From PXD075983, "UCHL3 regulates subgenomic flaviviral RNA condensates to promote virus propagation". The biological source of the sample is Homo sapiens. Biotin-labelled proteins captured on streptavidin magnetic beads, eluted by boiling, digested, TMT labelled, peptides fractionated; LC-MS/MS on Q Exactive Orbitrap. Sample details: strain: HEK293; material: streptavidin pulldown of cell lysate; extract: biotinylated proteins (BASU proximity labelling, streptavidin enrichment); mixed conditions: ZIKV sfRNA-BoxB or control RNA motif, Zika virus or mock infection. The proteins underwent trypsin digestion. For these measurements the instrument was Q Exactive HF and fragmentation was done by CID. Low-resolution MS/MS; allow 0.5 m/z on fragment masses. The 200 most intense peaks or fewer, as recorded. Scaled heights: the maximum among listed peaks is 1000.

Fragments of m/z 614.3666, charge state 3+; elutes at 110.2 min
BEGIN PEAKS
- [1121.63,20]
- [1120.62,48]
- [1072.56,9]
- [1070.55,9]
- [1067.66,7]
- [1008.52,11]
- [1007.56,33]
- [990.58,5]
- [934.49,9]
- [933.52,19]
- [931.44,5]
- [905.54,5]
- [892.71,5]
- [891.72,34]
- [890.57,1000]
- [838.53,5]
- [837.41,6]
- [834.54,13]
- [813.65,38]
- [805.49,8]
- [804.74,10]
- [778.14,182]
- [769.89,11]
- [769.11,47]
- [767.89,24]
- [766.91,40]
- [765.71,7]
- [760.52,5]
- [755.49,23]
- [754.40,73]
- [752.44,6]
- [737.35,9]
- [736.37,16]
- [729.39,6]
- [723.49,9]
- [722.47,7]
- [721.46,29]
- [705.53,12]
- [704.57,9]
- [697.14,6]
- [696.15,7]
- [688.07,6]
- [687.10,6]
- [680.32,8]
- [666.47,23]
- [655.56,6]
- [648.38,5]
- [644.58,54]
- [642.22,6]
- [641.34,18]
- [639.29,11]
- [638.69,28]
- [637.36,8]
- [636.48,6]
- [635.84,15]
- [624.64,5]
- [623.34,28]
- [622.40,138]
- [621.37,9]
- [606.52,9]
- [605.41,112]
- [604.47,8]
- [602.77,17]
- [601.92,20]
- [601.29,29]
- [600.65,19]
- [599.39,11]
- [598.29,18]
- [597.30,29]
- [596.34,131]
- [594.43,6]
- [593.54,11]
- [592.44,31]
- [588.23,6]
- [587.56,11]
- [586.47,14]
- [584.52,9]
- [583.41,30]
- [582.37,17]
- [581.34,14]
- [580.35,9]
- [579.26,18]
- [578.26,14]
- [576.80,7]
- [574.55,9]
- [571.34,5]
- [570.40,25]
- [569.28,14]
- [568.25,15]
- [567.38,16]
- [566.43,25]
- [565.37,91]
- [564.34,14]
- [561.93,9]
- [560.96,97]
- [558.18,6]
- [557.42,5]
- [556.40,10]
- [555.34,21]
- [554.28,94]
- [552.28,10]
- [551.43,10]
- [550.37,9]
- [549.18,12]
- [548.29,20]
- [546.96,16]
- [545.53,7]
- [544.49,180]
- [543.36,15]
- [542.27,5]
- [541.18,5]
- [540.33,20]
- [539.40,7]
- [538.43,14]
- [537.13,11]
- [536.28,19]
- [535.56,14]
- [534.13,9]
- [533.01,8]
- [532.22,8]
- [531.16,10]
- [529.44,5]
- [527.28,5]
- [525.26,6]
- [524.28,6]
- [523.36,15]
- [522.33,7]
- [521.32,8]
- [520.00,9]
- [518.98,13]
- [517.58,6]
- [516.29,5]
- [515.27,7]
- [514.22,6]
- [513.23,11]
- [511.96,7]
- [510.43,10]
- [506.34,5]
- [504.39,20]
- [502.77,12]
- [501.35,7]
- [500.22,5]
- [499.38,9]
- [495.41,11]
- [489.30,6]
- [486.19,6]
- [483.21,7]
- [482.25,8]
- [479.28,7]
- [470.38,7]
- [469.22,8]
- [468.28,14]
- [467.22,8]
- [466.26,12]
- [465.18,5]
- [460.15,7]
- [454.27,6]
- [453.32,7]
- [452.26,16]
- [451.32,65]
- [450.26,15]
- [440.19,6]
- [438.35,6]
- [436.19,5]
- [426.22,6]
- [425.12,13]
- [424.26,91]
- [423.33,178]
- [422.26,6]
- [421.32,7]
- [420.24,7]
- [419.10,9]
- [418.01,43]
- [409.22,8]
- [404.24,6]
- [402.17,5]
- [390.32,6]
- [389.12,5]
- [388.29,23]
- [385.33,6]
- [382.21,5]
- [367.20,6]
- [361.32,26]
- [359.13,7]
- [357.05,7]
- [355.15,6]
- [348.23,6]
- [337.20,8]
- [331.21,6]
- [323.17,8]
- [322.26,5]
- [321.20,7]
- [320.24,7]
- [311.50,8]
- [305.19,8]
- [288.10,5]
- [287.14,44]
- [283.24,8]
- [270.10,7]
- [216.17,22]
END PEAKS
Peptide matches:
#1 SQAPGISLPGVLVGNK(+304.21) - 99%
Bonds covered: 9 of 15 | Protein match: Intraflagellar transport protein 27 homolog (IFT27, Q9BW83) | Organism: Homo sapiens | Observed mass: 1840.078 Da
Peak assignments: 890.57 [b10-H2O] | 778.14 [y13 2+] | 544.49 [y8 2+] | 423.33 [b5-H2O] | 622.40 [y3] | 605.41 [y3-NH3] | 560.96 [b12 2+] | 554.28 [b6] | 565.37 [y2] | 754.40 [b8] | 451.32 [y1] | 644.58 [y10 2+] | 1120.62 [b12] | 769.11 [y13-H2O 2+] | 287.14 [b3] | 813.65 [y14 2+] | 891.72 [b10-H2O isotope] | 1007.56 [b11] | 721.46 [y4] | 361.32 [y4 2+] | 566.43 [y2 isotope] | 755.49 [b8 isotope] | 216.17 [b2] | 555.34 [b6 isotope] | 1121.63 [b12 isotope] | 452.26 [y1 isotope] | 1008.52 [b11 isotope] | 606.52 [y3-NH3 isotope] | 722.47 [y4 isotope]